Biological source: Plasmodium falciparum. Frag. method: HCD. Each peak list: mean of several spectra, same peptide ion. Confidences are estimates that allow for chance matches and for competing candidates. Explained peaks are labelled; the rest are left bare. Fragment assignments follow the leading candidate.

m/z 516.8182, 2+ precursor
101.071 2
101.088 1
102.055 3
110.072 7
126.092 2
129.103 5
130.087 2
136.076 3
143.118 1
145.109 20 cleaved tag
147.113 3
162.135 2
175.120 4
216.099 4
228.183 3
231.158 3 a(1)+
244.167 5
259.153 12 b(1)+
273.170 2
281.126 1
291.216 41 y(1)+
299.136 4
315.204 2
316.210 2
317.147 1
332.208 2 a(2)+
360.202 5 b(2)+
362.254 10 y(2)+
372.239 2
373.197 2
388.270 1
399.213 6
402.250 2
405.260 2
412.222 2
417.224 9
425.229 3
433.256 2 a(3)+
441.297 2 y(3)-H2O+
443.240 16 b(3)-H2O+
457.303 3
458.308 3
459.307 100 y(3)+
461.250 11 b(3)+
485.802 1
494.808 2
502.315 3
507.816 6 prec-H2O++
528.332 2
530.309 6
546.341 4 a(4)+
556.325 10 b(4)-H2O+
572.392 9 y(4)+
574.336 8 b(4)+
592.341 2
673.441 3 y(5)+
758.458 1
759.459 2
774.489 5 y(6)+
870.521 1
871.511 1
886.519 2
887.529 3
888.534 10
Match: [+144.1021]-NTTIPAK[+144.1021]
Confidence in the match: 0.99
Chemical formula: C40[13C]6H81N11[15N]2O13
Calculated mass: 1031.6219 Da
Cleavages seen: 6 of 6
Order not shown by the fragments: none